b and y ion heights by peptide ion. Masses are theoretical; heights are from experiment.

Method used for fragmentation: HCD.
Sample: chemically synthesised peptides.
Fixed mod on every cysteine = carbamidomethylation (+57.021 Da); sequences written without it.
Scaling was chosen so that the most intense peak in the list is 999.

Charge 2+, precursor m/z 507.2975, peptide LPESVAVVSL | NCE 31
132.102 661 y1
211.144 687 b2
219.134 999 y2
696.393 179 b7
795.461 216 b8
803.451 933 y8
882.493 194 b9
900.504 735 y9

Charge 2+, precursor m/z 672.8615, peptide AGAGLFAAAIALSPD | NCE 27
134.045 8 y1
231.098 999 y2
257.124 11 b4
318.130 237 y3
370.208 20 b5
431.214 13 y4
502.251 19 y5
517.277 17 b6
588.314 33 b7
615.335 22 y6
659.351 49 b8
730.388 81 b9
843.472 92 b10
914.509 103 b11
1027.594 37 b12
1114.625 41 b13

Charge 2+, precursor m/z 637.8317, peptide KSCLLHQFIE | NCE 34
148.060 127 y1
216.134 32 b2
261.145 149 y2
370.200 169 b6(2+)
376.165 13 b3
408.213 17 y3
434.229 999 b7(2+)
489.249 37 b4
507.763 391 b8(2+)
536.271 24 y4
564.305 72 b9(2+)
602.333 109 b5
673.330 83 y5
739.392 421 b6
786.414 19 y6
867.451 120 b7
1014.519 91 b8
1059.529 17 y8
1127.603 7 b9
1146.561 39 y9

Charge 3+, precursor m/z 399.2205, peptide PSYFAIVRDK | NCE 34
147.113 214 y1
185.092 297 b2
259.158 67 y4(2+)
315.700 101 y5(2+)
348.155 334 b3
351.219 66 y6(2+)
418.241 216 y3
424.753 171 y7(2+)
495.224 199 b4
506.285 57 y8(2+)
517.309 999 y4
549.801 64 y9(2+)
566.261 67 b5
630.393 776 y5
701.430 982 y6
848.499 737 y7